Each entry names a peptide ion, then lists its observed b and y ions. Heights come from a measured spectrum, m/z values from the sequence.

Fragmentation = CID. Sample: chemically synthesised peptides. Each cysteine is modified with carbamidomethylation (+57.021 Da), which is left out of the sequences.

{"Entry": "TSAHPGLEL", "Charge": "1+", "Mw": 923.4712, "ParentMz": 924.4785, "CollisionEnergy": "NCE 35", "mzs": [397.183, 494.236, 528.303, 551.257, 664.341, 665.362, 736.399, 793.384, 823.431], "intensities": [47, 2, 100, 4, 28, 15, 7, 54, 2], "annotation": ["b4", "b5", "y5", "b6", "b7", "y6", "y7", "b8", "y8"]}

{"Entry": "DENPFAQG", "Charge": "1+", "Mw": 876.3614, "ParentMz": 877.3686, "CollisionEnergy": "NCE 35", "mzs": [359.120, 456.173, 519.256, 603.241, 633.299, 674.278, 762.342, 802.337], "intensities": [2, 2, 35, 8, 12, 62, 4, 100], "annotation": ["b3", "b4", "y5", "b5", "y6", "b6", "y7", "b7"]}

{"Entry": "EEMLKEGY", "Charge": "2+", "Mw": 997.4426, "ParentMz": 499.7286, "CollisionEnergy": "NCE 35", "mzs": [182.081, 239.103, 259.092, 368.145, 370.686, 390.133, 409.192, 496.240, 609.324, 631.312, 740.365, 817.376], "intensities": [66, 30, 18, 59, 98, 7, 50, 9, 100, 7, 45, 11], "annotation": ["y1", "y2", "b2", "y3", "y6^2+", "b3", "b7^2+", "y4", "y5", "b5", "y6", "b7"]}

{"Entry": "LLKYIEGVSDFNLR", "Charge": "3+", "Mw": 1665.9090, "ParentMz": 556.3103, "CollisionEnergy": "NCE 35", "mzs": [175.119, 227.175, 275.161, 288.203, 332.674, 355.270, 376.190, 380.734, 402.246, 409.245, 425.725, 454.235, 458.779, 502.295, 518.334, 518.757, 549.314, 575.299, 631.418, 633.342, 656.830, 664.341, 690.364, 720.878, 746.906, 751.373, 760.460, 777.420, 817.482, 850.442, 907.463, 916.550, 1003.582], "intensities": [2, 6, 2, 4, 2, 11, 38, 9, 17, 4, 7, 11, 39, 22, 2, 7, 30, 1, 7, 4, 6, 35, 7, 36, 2, 100, 18, 6, 9, 3, 4, 26, 2], "annotation": ["y1", "b2", "y4^2+", "y2", "y5^2+", "b3", "y6^2+", "b6^2+", "y3", "b7^2+", "y7^2+", "y8^2+", "b8^2+", "b9^2+", "b4", "y9^2+", "y4", "y10^2+", "b5", "b11^2+", "y11^2+", "y5", "b12^2+", "y12^2+", "b13^2+", "y6", "b6", "y13^2+", "b7", "y7", "y8", "b8", "b9"]}

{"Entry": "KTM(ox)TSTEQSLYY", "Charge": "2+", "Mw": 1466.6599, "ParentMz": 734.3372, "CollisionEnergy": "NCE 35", "mzs": [345.145, 377.185, 458.229, 478.233, 505.727, 545.261, 562.269, 565.265, 643.800, 666.313, 673.319, 795.355, 802.362, 903.409, 923.414, 1010.446, 1091.489, 1123.530, 1286.593], "intensities": [55, 2, 2, 4, 2, 4, 15, 7, 79, 5, 7, 10, 2, 2, 15, 9, 1, 100, 6], "annotation": ["y2", "b3", "y3", "b4", "b9^2+", "y4", "b10^2+", "b5", "b11^2+", "b6", "y5", "b7", "y6", "y7", "b8", "b9", "y9", "b10", "b11"]}

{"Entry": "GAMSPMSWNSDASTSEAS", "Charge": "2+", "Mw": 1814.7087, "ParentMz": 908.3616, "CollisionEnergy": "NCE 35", "mzs": [306.130, 347.138, 393.162, 444.191, 575.232, 581.241, 652.278, 662.264, 767.305, 848.343, 854.337, 962.386, 968.380, 1049.418, 1154.460, 1164.445, 1235.482, 1241.492, 1322.514, 1423.562, 1469.585, 1510.594, 1639.636], "intensities": [13, 51, 16, 4, 79, 39, 12, 49, 21, 93, 63, 46, 50, 34, 38, 28, 100, 34, 41, 63, 80, 18, 20], "annotation": ["y3", "b4", "y4", "b5", "b6", "y6", "y7", "b7", "y8", "b8", "y9", "b9", "y10", "b10", "y11", "b11", "b12", "y12", "b13", "b14", "y14", "b15", "b16"]}